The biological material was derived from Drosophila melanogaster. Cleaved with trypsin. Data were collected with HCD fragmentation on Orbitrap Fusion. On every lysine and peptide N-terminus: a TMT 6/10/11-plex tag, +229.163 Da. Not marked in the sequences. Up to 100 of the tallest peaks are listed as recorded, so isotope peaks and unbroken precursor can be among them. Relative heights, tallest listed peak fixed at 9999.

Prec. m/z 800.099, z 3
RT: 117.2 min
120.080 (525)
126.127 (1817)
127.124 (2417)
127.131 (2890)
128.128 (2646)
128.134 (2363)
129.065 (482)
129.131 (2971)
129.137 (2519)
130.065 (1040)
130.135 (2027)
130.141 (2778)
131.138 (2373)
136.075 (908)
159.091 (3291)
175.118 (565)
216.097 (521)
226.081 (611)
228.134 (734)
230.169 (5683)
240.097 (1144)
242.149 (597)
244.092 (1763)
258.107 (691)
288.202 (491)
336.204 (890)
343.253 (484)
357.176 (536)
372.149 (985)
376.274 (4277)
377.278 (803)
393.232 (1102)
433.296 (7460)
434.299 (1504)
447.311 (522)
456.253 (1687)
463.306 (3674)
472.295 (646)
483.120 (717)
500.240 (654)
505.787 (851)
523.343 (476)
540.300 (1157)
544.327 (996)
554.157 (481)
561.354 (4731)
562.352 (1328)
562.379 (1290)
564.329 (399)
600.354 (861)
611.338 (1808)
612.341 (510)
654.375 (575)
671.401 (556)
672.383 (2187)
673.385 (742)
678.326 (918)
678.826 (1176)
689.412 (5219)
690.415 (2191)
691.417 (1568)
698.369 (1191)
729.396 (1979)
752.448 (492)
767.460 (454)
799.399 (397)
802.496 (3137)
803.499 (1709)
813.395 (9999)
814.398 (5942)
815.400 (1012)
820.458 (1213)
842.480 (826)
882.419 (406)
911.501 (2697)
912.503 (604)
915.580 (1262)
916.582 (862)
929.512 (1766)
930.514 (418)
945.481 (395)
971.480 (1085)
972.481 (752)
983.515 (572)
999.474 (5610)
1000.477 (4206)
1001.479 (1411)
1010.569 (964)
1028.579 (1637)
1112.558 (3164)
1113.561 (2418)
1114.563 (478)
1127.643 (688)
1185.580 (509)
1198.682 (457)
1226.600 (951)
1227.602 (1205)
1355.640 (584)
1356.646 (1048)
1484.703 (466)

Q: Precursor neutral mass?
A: 2397.275 Da; that is (m/z − 1.00728) times 3.

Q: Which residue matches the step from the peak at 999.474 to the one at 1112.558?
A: A difference of 113.084 is observed; it matches leucine or isoleucine (L/I), residue mass 113.084.

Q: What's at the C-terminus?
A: It is lysine (K).

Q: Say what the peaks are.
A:
376.274 y1
433.296 y2
561.354 y3
689.412 y4
802.496 y5
915.580 y6
393.232 b1
540.300 b2
611.338 b3
698.369 b4
813.395 b5
999.474 b6
1112.558 b7
1226.600 b8
1355.640 b9
544.327 y3-NH3
671.401 y4-H2O
672.383 y4-NH3
971.480 a6
216.097 internal NE-CO
226.081 internal NE-H2O
228.134 internal LN
240.097 internal EQ-H2O
242.149 internal QL
244.092 internal NE
258.107 internal EQ
357.176 internal LNE
372.149 internal NEQ
120.080 immonium F
136.075 immonium Y
159.091 immonium W
230.169 intact tag
126.127 reporter
127.124 reporter
127.131 reporter
128.128 reporter
128.134 reporter
129.131 reporter
129.137 reporter
130.135 reporter
130.141 reporter
131.138 reporter
377.278 y1 13C
434.299 y2 13C
562.352 y3 13C
612.341 b3 13C
673.385 y4-NH3 13C
690.415 y4 13C
691.417 y4 13C2
803.499 y5 13C
814.398 b5 13C
815.400 b5 13C2
916.582 y6 13C
972.481 a6 13C
1000.477 b6 13C
1001.479 b6 13C2
1113.561 b7 13C
1114.563 b7 13C2
1227.602 b8 13C

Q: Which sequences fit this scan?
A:
* YFASDWLNEQLIQQGK	99%

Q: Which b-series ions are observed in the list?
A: b1, b2, b3, b4, b5, b6, b7, b8 and b9.

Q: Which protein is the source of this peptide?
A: 2-oxoglutarate and iron-dependent oxygenase JMJD4 homolog (JMJD4, Q9VJ97), residues 179 to 194.